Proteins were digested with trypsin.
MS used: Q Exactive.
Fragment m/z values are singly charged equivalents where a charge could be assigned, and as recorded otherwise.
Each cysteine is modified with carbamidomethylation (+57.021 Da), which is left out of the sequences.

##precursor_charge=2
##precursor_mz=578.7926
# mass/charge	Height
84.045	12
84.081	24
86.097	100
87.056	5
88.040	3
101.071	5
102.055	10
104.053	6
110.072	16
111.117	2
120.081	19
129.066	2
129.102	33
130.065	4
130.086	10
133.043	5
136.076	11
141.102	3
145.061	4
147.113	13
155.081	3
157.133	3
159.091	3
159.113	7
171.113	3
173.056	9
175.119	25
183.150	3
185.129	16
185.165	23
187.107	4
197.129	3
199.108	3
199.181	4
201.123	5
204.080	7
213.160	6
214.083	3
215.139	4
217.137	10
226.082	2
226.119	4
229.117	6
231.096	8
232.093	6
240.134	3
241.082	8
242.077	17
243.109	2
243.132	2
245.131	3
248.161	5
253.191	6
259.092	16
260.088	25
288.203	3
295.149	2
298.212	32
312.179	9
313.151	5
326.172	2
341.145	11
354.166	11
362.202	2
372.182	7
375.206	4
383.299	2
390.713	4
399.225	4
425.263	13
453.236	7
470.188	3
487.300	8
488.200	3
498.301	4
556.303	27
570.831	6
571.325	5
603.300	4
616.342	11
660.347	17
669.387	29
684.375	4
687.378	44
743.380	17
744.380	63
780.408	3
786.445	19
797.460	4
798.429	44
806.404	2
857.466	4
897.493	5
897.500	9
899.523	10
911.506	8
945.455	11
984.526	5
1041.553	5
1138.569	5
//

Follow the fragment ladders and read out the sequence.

In neutral form, the 2+ precursor at m/z 578.7926 has a mass of 1155.571 Da.

The y series is read from the C-terminus and starts from water plus a proton (19.018):
y1 175.119: +156.101 = R
y2 312.179: +137.060 = H
y3 425.263: +113.084 = L/I
y4 556.303: +131.040 = M
y5 669.387: +113.084 = L/I
y6 798.429: +129.042 = E
y7 897.500: +99.071 = V
y8 984.526: +87.026 = S
y9 1041.553: +57.027 = G
From: last y ion; to: whole peptide (MH+); difference: 115.02 = D

b ladder, read from the N-terminal end, beginning with a proton (1.007):
b2 173.056: +172.049 = a gap that may be D + G (this step gives no order)
b3 260.088: +87.032 = S
b5 488.200: +228.112 = a gap that may be D + L/I, or E + V, or M + P (this step gives no order)

Match = DGSVELMLHR, mass (calc.) = 1155.571 Da. The ladders do not distinguish L from I.

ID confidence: 99%
Annotated peaks: imm L/I = 86.10 | y6 = 798.43 | y5 = 669.39 | y4 = 556.30 | y1 = 175.12 | b3 = 260.09 | b3-H2O = 242.08 | imm H = 110.07 | y3 = 425.26 | imm E-H2O = 84.05 | b4-H2O = 341.15 | imm E = 102.06 | y2 = 312.18 | b2 = 173.06 | y7 = 897.50 | imm M = 104.05 | a3 = 232.09 | y8 = 984.53 | y9 = 1041.55 | y6-H2O++ = 390.71 | a2 = 145.06 | b5 = 488.20 | a1 = 88.04 | b5-H2O = 470.19 | y2-NH3 = 295.15